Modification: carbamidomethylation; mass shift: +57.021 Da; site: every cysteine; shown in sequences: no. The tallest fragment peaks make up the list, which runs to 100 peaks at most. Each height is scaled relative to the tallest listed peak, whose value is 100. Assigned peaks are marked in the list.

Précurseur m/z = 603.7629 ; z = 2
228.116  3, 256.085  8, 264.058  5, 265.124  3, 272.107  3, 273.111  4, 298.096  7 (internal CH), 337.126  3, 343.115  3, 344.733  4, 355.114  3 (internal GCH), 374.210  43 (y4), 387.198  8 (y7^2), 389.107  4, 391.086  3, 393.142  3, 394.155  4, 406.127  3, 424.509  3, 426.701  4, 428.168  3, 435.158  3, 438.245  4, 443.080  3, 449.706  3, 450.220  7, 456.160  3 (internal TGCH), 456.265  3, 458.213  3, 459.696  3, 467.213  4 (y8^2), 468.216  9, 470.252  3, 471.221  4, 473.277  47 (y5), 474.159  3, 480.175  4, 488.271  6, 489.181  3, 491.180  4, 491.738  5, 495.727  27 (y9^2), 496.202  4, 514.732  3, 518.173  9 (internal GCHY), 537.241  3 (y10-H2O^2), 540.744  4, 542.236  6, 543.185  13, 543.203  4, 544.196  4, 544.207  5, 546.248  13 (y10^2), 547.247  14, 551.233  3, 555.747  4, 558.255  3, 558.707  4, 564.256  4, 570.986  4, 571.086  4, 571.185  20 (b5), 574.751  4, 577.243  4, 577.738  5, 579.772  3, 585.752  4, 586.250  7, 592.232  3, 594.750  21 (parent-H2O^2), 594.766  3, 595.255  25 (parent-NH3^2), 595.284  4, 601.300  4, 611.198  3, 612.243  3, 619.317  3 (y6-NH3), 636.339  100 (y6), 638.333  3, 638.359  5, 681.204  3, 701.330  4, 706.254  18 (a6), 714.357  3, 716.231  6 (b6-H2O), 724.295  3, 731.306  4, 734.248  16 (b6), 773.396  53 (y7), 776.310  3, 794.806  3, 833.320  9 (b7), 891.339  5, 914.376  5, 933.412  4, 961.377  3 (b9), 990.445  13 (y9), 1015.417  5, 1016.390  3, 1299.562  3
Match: DTGCHYVGAAR (0.99)
Calculated mass: 1205.5248 Da
Precursor error: -11.2 ppm
Intensity explained: 59%
Neutral mass: 1205.511 Da
Residues whose order the peaks leave open: G8-A9, A10-R11

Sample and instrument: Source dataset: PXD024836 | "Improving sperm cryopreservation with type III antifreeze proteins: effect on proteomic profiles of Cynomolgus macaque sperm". Sample conditions: organism: Macaca fascicularis; material: sperm. Enzymatic digestion was performed using trypsin. Mass spectrometer used: timsTOF Pro.